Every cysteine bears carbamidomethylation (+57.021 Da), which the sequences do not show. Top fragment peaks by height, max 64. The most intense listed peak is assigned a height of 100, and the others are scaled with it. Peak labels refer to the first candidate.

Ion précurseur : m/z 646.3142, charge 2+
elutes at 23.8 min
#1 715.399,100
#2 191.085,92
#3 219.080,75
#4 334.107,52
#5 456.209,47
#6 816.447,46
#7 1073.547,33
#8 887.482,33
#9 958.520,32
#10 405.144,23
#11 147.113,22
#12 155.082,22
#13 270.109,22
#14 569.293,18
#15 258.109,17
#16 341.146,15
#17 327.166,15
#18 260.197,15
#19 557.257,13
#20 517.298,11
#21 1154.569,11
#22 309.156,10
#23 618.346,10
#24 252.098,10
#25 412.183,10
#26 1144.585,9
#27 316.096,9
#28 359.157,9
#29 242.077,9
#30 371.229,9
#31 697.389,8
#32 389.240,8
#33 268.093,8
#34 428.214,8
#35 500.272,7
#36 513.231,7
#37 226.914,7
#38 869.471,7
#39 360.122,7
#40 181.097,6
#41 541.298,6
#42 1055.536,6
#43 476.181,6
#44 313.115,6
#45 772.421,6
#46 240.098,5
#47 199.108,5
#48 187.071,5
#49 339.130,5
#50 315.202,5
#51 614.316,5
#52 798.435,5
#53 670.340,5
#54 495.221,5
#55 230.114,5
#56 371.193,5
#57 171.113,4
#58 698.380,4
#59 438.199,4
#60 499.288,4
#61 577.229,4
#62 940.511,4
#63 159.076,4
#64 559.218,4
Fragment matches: 147.11 (y1 +K) | 260.20 (y2 +I) | 389.24 (y3 +E) | 517.30 (y4 +Q) | 618.35 (y5 +T) | 715.40 (y6 +P) | 816.45 (y7 +T) | 887.48 (y8 +A) | 958.52 (y9 +A) | 1073.55 (y10 +N(+0.98)) | 1144.59 (y11 +A) | 219.08 (b2 +M(+15.99)A) | 334.11 (b3 +N(+0.98)) | 405.14 (b4 +A) | 476.18 (b5 +A) | 577.23 (b6 +T) | 371.23 (y3-H2O) | 499.29 (y4-H2O) | 500.27 (y4-NH3) | 697.39 (y6-H2O) | 798.44 (y7-H2O) | 869.47 (y8-H2O) | 940.51 (y9-H2O) | 1055.54 (y10-H2O) | 155.08 (b2-CH4SO) | 270.11 (b3-CH4SO) | 316.10 (b3-H2O) | 341.15 (b4-CH4SO) | 412.18 (b5-CH4SO) | 513.23 (b6-CH4SO) | 559.22 (b6-H2O) | 191.09 (a2) | 614.32 (precursor-CH4SO++) | 159.08 (internal-AN(+0.98)-CO) | 171.11 (internal-TP-CO) | 181.10 (internal-TP-H2O) | 187.07 (internal-AN(+0.98)) | 199.11 (internal-TP) | 230.11 (internal-TQ) | 240.10 (internal-QE-H2O) | 258.11 (internal-QE) | 309.16 (internal-PTQ-H2O) | 327.17 (internal-PTQ) | 359.16 (internal-TQE) | 371.19 (internal-QEI) | 428.21 (internal-TPTQ) | 456.21 (internal-PTQE) | 569.29 (internal-PTQEI)
Match: M(+15.99)AN(+0.98)AATPTQEIK, firm, 99%
Monoisotopic mass: 1290.6126 Da
Precursor mass error: +1.0 ppm
Matched intensity: 89%
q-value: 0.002
From protein: Sodium/calcium exchanger regulatory protein 1 (C4N147)
Precursor neutral mass: 1290.614 Da

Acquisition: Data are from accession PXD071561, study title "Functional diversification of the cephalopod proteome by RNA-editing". The specimen is from Doryteuthis pealeii. The digest was prepared with trypsin. The fragmentation method was HCD, and the measurements were made on Orbitrap Exploris 480.